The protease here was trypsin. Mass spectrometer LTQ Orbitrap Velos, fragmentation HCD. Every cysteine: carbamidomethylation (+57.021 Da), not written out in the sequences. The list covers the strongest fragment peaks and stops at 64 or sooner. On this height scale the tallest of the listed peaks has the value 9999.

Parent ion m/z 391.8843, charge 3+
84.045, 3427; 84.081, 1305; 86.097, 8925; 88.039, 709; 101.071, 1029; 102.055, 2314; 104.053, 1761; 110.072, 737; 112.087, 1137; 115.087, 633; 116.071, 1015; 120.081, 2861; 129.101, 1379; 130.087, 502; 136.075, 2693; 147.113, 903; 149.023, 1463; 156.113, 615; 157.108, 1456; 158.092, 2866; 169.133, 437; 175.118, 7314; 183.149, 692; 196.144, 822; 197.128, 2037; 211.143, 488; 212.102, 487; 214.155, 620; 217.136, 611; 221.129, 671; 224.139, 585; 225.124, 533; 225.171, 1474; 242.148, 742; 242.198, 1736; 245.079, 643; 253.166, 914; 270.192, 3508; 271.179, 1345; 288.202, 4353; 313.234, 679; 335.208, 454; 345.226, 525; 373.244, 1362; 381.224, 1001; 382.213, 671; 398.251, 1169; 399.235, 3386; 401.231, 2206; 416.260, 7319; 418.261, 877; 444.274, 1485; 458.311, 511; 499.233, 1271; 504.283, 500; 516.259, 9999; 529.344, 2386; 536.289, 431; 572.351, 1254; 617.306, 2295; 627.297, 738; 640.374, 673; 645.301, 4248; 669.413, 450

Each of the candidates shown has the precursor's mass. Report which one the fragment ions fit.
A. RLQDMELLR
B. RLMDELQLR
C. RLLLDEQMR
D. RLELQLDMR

B, peptide RLMDELQLR. Matched b and y ions by option: 4 for A, 8 for B, 2 for C and 4 for D.

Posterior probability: 99%
Peak assignments:
84.045	E-H2O immonium
86.097	L/I immonium
88.039	D immonium
101.071	Q immonium
102.055	E immonium
104.053	M immonium
112.087	R-NH3 immonium
157.108	y1-H2O
158.092	y1-NH3
175.118	y1
214.155	internal LQ-CO
242.148	internal LQ
242.198	a2
245.079	internal DE
253.166	b2-NH3
270.192	b2
271.179	y2-NH3
288.202	y2
398.251	y3-H2O
399.235	y3-NH3
401.231	b3
416.260	y3
499.233	b4-NH3
516.259	b4
529.344	y4
617.306	a5
627.297	b5-H2O
640.374	y5-H2O
645.301	b5